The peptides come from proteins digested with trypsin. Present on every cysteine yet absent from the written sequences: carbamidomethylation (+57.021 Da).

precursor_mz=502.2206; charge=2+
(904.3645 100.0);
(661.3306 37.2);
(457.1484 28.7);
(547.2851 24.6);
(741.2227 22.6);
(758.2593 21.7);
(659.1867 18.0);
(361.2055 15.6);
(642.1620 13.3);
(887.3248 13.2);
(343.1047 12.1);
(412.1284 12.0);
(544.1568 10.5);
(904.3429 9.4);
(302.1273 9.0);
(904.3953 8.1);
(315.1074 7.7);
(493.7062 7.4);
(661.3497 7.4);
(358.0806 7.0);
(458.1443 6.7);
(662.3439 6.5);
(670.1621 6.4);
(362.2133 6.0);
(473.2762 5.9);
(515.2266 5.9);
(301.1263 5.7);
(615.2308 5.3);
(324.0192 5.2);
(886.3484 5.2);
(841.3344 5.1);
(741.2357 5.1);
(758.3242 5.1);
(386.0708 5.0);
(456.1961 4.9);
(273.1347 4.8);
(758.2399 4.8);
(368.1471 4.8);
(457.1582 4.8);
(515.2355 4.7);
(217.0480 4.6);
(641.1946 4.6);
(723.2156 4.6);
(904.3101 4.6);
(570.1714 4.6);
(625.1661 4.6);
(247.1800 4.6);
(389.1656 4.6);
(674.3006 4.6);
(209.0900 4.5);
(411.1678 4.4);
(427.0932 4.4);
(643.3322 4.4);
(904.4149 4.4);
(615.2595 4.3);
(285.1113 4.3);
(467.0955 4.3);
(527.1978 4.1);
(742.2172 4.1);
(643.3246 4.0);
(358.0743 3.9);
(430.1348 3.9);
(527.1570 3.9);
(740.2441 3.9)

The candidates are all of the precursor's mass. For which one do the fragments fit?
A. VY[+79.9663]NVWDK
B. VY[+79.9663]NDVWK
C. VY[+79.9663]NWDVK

Selected: C, VY[+79.9663]NWDVK. Count the b and y ions that match: 5 for A, 5 for B and 7 for C.

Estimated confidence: 99%
Marked peaks: 315.1074 [a2] | 343.1047 [b2] | 358.0806 [int. Y[+79.9663]N] | 361.2055 [y3] | 457.1484 [b3] | 493.7062 [p-NH3++] | 515.2266 [int. NWDV] | 544.1568 [int. Y[+79.9663]NW] | 547.2851 [y4] | 643.3246 [y5-H2O] | 659.1867 [int. Y[+79.9663]NWD] | 661.3306 [y5] | 740.2441 [b5-H2O] | 741.2227 [b5-NH3] | 758.2593 [b5] | 886.3484 [y6-H2O] | 887.3248 [y6-NH3] | 904.3645 [y6]